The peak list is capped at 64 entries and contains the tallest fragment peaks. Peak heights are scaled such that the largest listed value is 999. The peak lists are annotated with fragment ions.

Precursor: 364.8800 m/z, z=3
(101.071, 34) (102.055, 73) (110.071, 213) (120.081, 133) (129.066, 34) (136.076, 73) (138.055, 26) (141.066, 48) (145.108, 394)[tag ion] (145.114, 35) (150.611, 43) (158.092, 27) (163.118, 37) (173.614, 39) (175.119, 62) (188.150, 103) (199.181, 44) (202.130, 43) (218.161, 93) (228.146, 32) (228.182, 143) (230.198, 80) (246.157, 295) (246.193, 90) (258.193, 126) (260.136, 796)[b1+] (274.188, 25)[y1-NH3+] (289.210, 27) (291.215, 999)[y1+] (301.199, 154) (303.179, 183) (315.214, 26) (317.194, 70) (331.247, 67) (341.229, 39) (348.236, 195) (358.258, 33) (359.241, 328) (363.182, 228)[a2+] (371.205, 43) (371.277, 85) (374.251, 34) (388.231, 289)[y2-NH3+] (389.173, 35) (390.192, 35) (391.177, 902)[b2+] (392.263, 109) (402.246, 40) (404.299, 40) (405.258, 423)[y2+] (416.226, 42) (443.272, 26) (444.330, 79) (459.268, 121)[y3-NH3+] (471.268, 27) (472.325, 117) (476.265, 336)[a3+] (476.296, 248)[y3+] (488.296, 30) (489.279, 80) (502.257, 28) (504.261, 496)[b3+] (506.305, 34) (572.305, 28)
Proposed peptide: (itraq4)-DMLLANK(itraq4), good
Chemical formula: C42[13C]6H85N11[15N]2O13S | Monoisotopic mass: 1091.6253 Da | Mass error: -6.5 ppm | Matched intensity: 57% | Backbone bonds with an ion: 6 of 6 | Protein: Large ribosomal subunit protein uL10 (Rplp0, P14869) | Protein positions: 100-106 | Taxon: Mus musculus | Measured neutral mass: 1091.618 Da | Residues the ladder does not order: none

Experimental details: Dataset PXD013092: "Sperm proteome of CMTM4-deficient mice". Taxonomy: Mus musculus. Sample conditions: material: sperm; itraq mix: Cmtm4 knockout and wild type. Protease for the digest: trypsin. Note that the instrument was Q Exactive.